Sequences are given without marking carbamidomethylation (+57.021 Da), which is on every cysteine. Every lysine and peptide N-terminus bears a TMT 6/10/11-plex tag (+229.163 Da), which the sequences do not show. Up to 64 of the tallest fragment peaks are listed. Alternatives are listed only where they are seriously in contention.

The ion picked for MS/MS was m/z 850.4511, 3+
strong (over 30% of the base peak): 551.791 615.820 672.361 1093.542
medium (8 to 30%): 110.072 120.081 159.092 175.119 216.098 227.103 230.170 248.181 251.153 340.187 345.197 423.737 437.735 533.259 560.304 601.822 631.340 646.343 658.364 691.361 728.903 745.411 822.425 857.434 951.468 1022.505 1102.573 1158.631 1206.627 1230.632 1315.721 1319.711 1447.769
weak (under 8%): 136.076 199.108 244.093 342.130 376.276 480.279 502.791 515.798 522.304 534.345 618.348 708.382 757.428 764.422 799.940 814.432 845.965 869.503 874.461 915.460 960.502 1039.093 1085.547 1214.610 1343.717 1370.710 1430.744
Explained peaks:
ion	m/z
immonium F	120.081
immonium W	159.092
y1	175.119
int(PE-CO)	199.108
int(DQ-CO)	216.098
int(PE)	227.103
whole tag	230.170
int(DQ)	244.093
b2++	251.153
int(PEL)	340.187
b1	345.197
b5++	437.735
y4	522.304
b7++	551.791
b8++	615.820
b3-NH3	631.340
b9++	672.361
y5-NH3	691.361
y5	708.382
b10++	728.903
b11++	764.422
b12++	799.940
y6	822.425
b5-NH3	857.434
b5	874.461
y7	951.468
y8	1022.505
b7-NH3	1085.547
y9	1093.542
b7	1102.573
y10	1206.627
b8	1230.632
a9	1315.721
y11	1319.711
b9	1343.717
y12-NH3	1430.744
y12	1447.769
Peptide call: DRFPELDQLIAAENWTFVR
Assignment confidence: firm
Alternative assignments: n/a
Monoisotopic mass: 2548.3277 Da
Intensity explained: 72%
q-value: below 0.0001
Residues the ladder does not order: F3-E5, L6-D7, T16-V18

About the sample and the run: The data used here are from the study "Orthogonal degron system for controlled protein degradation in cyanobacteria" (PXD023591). Sample origin: Synechococcus elongatus PCC 7942 = FACHB-805. The sample: strain: PCC 7942; method: TMT labelling, nanoLC-MS/MS Q Exactive HF-X, HCD DDA; mixed conditions: uninduced, 2 h induced, 4 h induced degron system (3 replicates each). Enzyme used for proteolysis: trypsin.